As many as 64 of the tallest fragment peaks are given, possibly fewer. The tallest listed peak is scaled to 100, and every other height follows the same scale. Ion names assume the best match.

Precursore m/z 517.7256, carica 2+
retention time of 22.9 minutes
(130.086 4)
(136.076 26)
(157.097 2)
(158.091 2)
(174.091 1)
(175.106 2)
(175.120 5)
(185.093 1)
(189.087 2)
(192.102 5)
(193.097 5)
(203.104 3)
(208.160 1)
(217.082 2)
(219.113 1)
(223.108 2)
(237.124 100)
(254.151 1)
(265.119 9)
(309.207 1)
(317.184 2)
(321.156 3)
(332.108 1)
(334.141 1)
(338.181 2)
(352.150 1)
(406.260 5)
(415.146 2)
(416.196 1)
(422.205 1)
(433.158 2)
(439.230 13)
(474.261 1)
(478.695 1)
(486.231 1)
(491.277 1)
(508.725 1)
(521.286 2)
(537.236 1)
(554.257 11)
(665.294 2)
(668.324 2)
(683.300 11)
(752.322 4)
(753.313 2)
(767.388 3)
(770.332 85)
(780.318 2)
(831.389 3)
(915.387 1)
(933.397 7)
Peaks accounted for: 136.076 (Imm-Y), 158.091 (y1-NH3), 175.120 (y1), 189.087 (int SE-CO), 217.082 (int SE), 237.124 (a2), 265.119 (b2), 321.156 (y2-NH3), 332.108 (int SED), 334.141 (b3-H2O), 338.181 (y2), 352.150 (b3), 422.205 (y3-NH3), 433.158 (int SEDT), 439.230 (y3), 508.725 (parent-H2O²⁺), 537.236 (y4-NH3), 554.257 (y4), 665.294 (y5-H2O), 683.300 (y5), 752.322 (y6-H2O), 770.332 (y6), 915.387 (y7-H2O), 933.397 (y7)
Potential peptides:
#1 TYSEDTYR: firm
Modifications: none | Elemental formula: C44H63N11O18 | Calculated monoisotopic mass: 1033.4353 Da | Error: +1.3 ppm | Explained intensity: 83% | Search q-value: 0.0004 | From protein: Nuclear receptor subfamily 2 group C member 2 (NR2C2, P49116) | Organism: Homo sapiens | Precursor neutral mass: 1033.437 Da

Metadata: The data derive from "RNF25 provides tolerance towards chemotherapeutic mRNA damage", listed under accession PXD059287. Sample source (organism): Homo sapiens. Experimental condition: strain: HAP1; material: cells; dose: 5 µM; time: 4 hours; extract: diGly (ubiquitin remnant) peptide enrichment. The protease used was trypsin. Fragmentation was carried out by HCD, with Q Exactive Plus as the instrument.